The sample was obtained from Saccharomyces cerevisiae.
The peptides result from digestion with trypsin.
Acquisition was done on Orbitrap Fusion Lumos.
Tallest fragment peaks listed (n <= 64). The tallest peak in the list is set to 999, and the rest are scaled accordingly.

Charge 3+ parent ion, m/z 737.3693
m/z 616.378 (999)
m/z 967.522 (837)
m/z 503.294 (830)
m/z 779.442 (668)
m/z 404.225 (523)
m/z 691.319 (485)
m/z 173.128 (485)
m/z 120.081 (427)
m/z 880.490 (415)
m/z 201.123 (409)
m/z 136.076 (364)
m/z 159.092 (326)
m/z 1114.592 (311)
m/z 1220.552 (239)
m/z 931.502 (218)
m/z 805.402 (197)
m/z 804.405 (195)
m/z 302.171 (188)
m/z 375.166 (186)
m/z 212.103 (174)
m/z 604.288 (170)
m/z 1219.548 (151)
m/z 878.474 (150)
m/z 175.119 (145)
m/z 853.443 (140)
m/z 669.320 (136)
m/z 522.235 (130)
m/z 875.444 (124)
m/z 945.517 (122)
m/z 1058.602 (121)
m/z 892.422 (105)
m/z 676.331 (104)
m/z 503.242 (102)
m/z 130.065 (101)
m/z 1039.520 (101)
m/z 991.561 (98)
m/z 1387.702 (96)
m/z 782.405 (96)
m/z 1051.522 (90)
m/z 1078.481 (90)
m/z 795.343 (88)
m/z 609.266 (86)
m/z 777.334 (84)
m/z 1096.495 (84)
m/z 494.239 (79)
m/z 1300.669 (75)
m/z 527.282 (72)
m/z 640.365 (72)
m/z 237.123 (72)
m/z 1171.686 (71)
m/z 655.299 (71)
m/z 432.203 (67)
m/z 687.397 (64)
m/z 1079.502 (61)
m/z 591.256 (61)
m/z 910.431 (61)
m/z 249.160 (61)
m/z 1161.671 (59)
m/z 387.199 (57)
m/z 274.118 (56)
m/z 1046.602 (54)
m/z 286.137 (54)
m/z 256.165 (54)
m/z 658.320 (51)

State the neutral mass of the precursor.
The m/z less the proton mass (1.00728), all multiplied by 3, is 2209.086 Da.

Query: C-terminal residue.
R (arginine).

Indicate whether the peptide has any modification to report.
Negative.

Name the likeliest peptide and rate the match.
SLTPNYFSWFSTYLVTQR
Match confidence: 0.99

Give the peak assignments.
- 120.081: immonium F
- 136.076: immonium Y
- 159.092: immonium W
- 173.128: a2
- 175.119: y1
- 201.123: b2
- 212.103: int PN
- 274.118: int SW
- 302.171: b3
- 375.166: int PNY
- 387.199: y3-17
- 404.225: y3
- 503.294: y4
- 522.235: int PNYF
- 609.266: int PNYFS
- 616.378: y5
- 658.320: b6-18
- 676.331: b6
- 779.442: y6
- 795.343: int PNYFSW
- 880.490: y7
- 892.422: b8-18
- 910.431: b8
- 967.522: y8
- 1114.592: y9
- 1300.669: y10
- 1387.702: y11

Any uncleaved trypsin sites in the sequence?
The peptide contains none.

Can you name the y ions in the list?
y1, y3, y4, y5, y6, y7, y8, y9, y10 and y11.

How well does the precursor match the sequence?
theoretical_mz=737.3687; error=+0.8 ppm.

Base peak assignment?
m/z 616.378 = y5; the last 5 residues (LVTQR), charge 1+.